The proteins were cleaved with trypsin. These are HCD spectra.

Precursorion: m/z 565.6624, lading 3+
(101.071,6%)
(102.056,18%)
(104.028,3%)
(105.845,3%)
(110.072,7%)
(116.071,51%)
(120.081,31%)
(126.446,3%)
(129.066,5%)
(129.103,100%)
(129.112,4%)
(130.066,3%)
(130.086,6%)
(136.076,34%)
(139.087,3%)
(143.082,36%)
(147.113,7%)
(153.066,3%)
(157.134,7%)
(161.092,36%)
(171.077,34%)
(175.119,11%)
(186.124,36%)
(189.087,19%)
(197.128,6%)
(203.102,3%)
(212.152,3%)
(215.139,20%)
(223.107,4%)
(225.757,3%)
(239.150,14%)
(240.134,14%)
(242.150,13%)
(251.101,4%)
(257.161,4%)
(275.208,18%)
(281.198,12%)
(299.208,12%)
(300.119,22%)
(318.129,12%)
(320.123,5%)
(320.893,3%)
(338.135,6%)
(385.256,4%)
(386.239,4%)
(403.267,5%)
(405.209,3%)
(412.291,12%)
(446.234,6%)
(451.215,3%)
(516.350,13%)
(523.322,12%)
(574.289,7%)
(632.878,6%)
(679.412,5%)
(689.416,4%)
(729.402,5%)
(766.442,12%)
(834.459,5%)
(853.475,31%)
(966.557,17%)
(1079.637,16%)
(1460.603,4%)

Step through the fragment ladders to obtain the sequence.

In neutral form, the 3+ precursor at m/z 565.6624 has a mass of 1693.965 Da.

y ladder from the C-terminus, baseline water + proton = 19.018:
y1 147.113: +128.095 = K
y2 275.208: +128.095 = K
y3 403.267: +128.059 = Q
y4 516.350: +113.083 = L/I
y5 679.412: +163.062 = Y
y6 766.442: +87.030 = S
y7 853.475: +87.033 = S
y8 966.557: +113.082 = L/I
y9 1079.637: +113.080 = L/I
The gap from the last y ion to the whole peptide (MH+) is 615.34, which corresponds to a stretch that the mass alone does not identify

b ions read from the N-terminal end; the starting point is a proton (1.007):
b2 189.087: +188.080 = a gap that could be G + M, or S + T
b3 318.129: +129.042 = E
b? 729.402: +411.273 = a stretch that the mass alone does not identify

Across the two ladders, b 318.129 to the complement of y 1079.637: 298.21 = a stretch that the mass alone does not identify

Together the steps give [188.080]E[298.21]LLSSYLQKK, with each open stretch written as its mass. Read L as L or I.

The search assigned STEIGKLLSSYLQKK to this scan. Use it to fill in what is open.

188.080 = ST (calculated 188.080)
298.21 = IGK (calculated 298.200)
Whole peptide: calculated 1693.961 Da, measured 1693.965.

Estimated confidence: 99%
Marked peaks: 147.113 = y1 | 275.208 = y2 | 403.267 = y3 | 516.350 = y4 | 679.412 = y5 | 766.442 = y6 | 853.475 = y7 | 966.557 = y8 | 1079.637 = y9 | 632.878 = y11^2+ | 689.416 = y12^2+ | 189.087 = b2 | 318.129 = b3 | 729.402 = b7 | 129.103 = y1-H2O | 130.086 = y1-NH3 | 385.256 = y3-H2O | 386.239 = y3-NH3 | 171.077 = b2-H2O | 300.119 = b3-H2O | 161.092 = a2 | 299.208 = int(IGK) | 320.123 = int(SSY-H2O) | 338.135 = int(SSY) | 405.209 = int(YLQ) | 412.291 = int(IGKL) | 451.215 = int(LSSY) | 101.071 = immonium Q | 102.056 = immonium E | 136.076 = immonium Y